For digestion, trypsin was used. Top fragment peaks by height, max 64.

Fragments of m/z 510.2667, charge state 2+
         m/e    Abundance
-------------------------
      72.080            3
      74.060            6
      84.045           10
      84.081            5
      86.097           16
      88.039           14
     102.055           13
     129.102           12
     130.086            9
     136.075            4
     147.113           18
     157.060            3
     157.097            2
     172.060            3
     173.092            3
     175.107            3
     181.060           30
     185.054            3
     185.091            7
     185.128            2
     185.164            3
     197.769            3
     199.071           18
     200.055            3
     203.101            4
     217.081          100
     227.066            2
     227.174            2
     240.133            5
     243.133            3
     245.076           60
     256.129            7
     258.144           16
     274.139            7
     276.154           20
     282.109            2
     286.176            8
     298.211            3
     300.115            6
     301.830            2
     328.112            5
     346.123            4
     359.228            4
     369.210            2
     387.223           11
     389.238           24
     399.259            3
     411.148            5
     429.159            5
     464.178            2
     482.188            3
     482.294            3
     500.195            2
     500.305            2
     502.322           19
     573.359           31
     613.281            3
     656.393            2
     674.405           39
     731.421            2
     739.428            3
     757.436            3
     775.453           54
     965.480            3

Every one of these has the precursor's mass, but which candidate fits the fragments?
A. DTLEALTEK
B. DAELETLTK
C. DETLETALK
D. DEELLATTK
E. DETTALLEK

Best fit: E
In terms of matched b and y ions, the counts are 3 for A, 1 for B, 5 for C, 3 for D and 9 for E.

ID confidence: 0.99
Ion assignments: 147.113: y1 | 276.154: y2 | 389.238: y3 | 502.322: y4 | 573.359: y5 | 674.405: y6 | 775.453: y7 | 245.076: b2 | 346.123: b3 | 129.102: y1-H2O | 130.086: y1-NH3 | 258.144: y2-H2O | 656.393: y6-H2O | 757.436: y7-H2O | 227.066: b2-H2O | 328.112: b3-H2O | 429.159: b4-H2O | 500.195: b5-H2O | 613.281: b6-H2O | 88.039: a1 | 217.081: a2 | 173.092: int. TA | 175.107: int. TT-CO | 185.091: int. TT-H2O | 185.128: int. AL | 203.101: int. TT | 227.174: int. LL | 243.133: int. LE | 256.129: int. TTA-H2O | 274.139: int. TTA | 286.176: int. TAL | 298.211: int. ALL | 387.223: int. TTAL | 399.259: int. TALL | 74.060: immonium T | 84.045: immonium E-H2O | 84.081: immonium K-NH3 | 86.097: immonium L/I | 102.055: immonium E